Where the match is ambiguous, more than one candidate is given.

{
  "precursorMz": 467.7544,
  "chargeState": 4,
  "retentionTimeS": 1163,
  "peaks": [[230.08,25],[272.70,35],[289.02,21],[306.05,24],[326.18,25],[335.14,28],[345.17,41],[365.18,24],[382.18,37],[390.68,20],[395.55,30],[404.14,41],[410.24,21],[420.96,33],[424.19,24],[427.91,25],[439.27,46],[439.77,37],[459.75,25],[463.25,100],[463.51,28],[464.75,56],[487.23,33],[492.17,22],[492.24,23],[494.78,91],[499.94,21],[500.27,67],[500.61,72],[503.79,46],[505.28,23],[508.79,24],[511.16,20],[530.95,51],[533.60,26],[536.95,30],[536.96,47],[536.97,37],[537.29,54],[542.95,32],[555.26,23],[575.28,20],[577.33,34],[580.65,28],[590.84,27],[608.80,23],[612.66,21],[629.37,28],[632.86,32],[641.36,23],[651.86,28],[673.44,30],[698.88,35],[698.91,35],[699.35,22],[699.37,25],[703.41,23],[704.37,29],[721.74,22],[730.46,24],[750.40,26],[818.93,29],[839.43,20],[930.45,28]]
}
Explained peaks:
  272.70 y4^2
  673.44 y5
  730.46 y6
  439.27 y7^2
  503.79 y8^2
  641.36 y10^2
  427.91 y10^3
  698.88 y11^2
  499.94 y12^3
  542.95 y13^3
  580.65 y14^3
  494.78 y8-H2O^2
  632.86 y10-NH3^2
  487.23 b8-H2O^2
  463.25 p-H2O^4
  345.17 TDK internal
  424.19 FEF internal
  492.24 TDKF internal
Suggested sequence: QLETDKFEFGEKLKR, 99%
PTMs: none | Molecular formula: C84H134N22O26 | Calculated mass: 1866.9840 Da | Protein: Troponin T, fast skeletal muscle (Tnnt3, Q9QZ47) | Location: 223-237

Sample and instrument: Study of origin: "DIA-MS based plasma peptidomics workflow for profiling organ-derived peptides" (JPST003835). Sample origin: Mus musculus. Conditions of this sample: material: muscle; extract: endogenous peptide extract. Prep note: protease digestion skipped. Instrument | timsTOF HT.